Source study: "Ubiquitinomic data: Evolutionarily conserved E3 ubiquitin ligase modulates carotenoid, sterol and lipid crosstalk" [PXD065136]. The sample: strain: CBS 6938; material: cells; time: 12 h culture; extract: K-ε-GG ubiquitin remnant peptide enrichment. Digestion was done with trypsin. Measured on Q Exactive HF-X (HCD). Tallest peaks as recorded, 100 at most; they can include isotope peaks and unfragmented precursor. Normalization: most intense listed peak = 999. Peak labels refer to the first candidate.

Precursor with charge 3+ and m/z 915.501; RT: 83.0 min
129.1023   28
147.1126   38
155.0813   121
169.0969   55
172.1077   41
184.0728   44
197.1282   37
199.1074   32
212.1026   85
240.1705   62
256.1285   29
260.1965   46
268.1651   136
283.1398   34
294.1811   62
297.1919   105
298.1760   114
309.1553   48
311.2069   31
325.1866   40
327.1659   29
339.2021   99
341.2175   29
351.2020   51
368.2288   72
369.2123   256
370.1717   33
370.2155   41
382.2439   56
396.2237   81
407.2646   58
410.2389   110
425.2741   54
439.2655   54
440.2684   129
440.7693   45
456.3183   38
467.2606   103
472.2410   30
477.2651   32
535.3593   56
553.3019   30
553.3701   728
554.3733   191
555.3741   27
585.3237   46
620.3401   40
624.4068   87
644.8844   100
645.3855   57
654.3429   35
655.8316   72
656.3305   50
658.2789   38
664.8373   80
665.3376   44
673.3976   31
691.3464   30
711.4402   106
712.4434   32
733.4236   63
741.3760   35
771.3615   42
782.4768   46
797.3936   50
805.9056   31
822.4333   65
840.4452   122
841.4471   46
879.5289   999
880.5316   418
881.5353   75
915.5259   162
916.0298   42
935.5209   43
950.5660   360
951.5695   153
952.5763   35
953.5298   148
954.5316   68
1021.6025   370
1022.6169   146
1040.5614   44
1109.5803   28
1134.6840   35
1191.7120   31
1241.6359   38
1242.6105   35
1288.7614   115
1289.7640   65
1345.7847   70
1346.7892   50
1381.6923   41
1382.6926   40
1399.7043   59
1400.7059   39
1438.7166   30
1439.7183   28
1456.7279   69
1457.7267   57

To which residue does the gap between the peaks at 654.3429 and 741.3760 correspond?
The residue mass of serine (S) is 87.0320, which matches the gap of 87.0331.

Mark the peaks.
y1: 147.1126
y2: 260.1965
y4: 456.3183
y5: 553.3701
y6: 624.4068
y7: 711.4402
y8: 782.4768
y9: 879.5289
y9++: 440.2684
y10: 950.5660
y11: 1021.6025
y12: 1134.6840
y13: 1191.7120
y14: 1288.7614
y14++: 644.8844
y15: 1345.7847
y15++: 673.3976
b2: 199.1074
b3: 298.1760
b4: 369.2123
b6: 553.3019
b7: 654.3429
b8: 741.3760
b9: 840.4452
b10: 953.5298
b11: 1040.5614
b13: 1241.6359
b15: 1399.7043
b16: 1456.7279
y1-H2O: 129.1023
b4-H2O: 351.2020
b9-H2O: 822.4333
b10-H2O: 935.5209
b12-H2O: 1109.5803
b15-H2O: 1381.6923
b16-H2O: 1438.7166
a4: 341.2175
int. GP: 155.0813
int. AP: 169.0969
int. PV: 197.1282
int. GPG: 212.1026
int. APS: 256.1285
int. PVA: 268.1651
int. AGPG: 283.1398
int. PPV: 294.1811
int. GPGL: 325.1866
int. APAS: 327.1659
int. PGLA: 339.2021
int. PPVL: 407.2646
int. PGLAA: 410.2389
int. PSTSV: 472.2410
int. PSTSVL: 585.3237
b4 13C: 370.2155
y9++ 13C: 440.7693
y5 13C: 554.3733
y5 13C2: 555.3741
y14++ 13C: 645.3855
y7 13C: 712.4434
b9 13C: 841.4471
y9 13C: 880.5316
y9 13C2: 881.5353
y10 13C: 951.5695
y10 13C2: 952.5763
b10 13C: 954.5316
y14 13C: 1289.7640
y15 13C: 1346.7892
b15-H2O 13C: 1382.6926
b15 13C: 1400.7059
b16-H2O 13C: 1439.7183
b16 13C: 1457.7267

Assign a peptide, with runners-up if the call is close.
1) TPVAPSTSVLSSNSAGPGLAAPASAPPVLK (almost certain, 99%)

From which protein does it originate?
Uncharacterized protein (A0A0F7SK67), residues 252 to 281.

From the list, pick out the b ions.
b2, b3, b4, b6, b7, b8, b9, b10, b11, b13, b15 and b16.

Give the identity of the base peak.
It is y9 at m/z 879.5289: the last 9 residues (PASAPPVLK), charge 1+.